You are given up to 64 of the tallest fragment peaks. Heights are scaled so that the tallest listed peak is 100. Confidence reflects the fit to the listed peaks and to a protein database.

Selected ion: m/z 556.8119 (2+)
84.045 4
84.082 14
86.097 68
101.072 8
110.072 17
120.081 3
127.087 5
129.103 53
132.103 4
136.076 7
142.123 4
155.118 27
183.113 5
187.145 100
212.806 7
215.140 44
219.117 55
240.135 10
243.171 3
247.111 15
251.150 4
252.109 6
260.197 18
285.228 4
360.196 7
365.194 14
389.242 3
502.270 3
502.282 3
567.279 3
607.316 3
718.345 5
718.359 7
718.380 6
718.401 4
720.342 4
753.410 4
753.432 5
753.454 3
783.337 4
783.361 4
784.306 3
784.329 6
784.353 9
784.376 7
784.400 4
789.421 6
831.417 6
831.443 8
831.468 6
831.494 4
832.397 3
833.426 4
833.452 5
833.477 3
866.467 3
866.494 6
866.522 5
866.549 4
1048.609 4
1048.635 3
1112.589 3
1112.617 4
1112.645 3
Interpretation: M(+15.99)VINHLEKL
Match confidence: firm, 99%
Modified residues: oxidation on M1
Formula: C49H85N13O14S
Calculated mass: 1111.6060 Da
Bonds covered: 5 of 8
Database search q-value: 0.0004
Measured neutral mass: 1111.609 Da
Marked peaks: 132.103 -> y1 +L, 260.197 -> y2 +K, 389.242 -> y3 +E, 753.432 -> y6 +NHL, 866.522 -> y7 +I, 247.111 -> b2 +M(+15.99)V, 360.196 -> b3 +I, 243.171 -> y2-NH3, 183.113 -> b2-CH4SO, 219.117 -> a2, 1112.617 -> p, 365.194 -> internal INH, 84.045 -> imm. E-H2O, 84.082 -> imm. K-NH3, 86.097 -> imm. L/I, 110.072 -> imm. H

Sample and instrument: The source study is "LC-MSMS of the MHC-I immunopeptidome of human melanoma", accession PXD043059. This one is from Homo sapiens. Sample conditions: extract: MHC class I immunoprecipitated peptides. Enzyme field: none; sample not digested. MS/MS acquired on orbitrap.